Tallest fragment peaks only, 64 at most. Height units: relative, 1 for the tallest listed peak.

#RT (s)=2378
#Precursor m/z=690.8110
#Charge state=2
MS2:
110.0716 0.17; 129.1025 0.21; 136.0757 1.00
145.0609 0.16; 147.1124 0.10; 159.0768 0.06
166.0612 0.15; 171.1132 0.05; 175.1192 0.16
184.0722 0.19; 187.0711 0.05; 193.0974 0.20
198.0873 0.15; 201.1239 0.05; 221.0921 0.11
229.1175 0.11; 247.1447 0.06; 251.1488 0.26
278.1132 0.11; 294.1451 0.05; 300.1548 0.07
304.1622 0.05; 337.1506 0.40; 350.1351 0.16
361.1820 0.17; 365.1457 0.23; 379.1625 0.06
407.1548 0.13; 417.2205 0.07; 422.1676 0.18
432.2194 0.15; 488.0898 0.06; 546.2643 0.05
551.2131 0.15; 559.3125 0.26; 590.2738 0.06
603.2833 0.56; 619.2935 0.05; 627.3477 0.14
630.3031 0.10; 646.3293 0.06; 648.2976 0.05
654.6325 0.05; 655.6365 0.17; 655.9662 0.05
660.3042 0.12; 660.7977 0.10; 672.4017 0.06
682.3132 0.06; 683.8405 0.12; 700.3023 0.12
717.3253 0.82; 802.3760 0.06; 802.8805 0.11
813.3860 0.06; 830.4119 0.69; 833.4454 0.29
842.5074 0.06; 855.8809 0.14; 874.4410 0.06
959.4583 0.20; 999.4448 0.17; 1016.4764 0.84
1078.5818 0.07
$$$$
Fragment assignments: 136.0757 [Imm-Y], 1016.4764 [y10], 717.3253 [y7], 830.4119 [y8], 603.2833 [y6], 337.1506 [a3], 365.1457 [b3], 959.4583 [y9], 193.0974 [int. GY-CO], 184.0722 [b2-H2O], 422.1676 [b4], 999.4448 [y10-NH3], 361.1820 [y3], 350.1351 [int. YGE], 175.1192 [y1], 145.0609 [b1], 432.2194 [y4], 551.2131 [b5], 407.1548 [int. GYGE], 700.3023 [y7-NH3], 221.0921 [int. GY], 278.1132 [int. GYG], 300.1548 [int. GEL], 813.3860 [y8-NH3], 590.2738 [y11 2+], 159.0768 [int. GE-CO], 304.1622 [y2], 546.2643 [y5], 187.0711 [int. GE]
Hits: {"(carb)-TGYGELNGNAGER": 0.99}
Mods: carbamylation on the N-terminus
Molecular formula: C55H85N19O23
Precursor mass error: +0.6 ppm
Matched intensity: 66%
Bonds covered: 12 of 12
Protein: FMR1-interacting protein NUFIP2 (NUFIP2, Q7Z417)
Protein positions: 92-104
Taxon: Homo sapiens
Order not shown by the fragments: none

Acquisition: Species: Homo sapiens. Conditions of this sample: strain: U2OS; extract: His10-SUMO-2 conjugate purification (denaturing). The digestion used trypsin. The peptide ions were fragmented by HCD.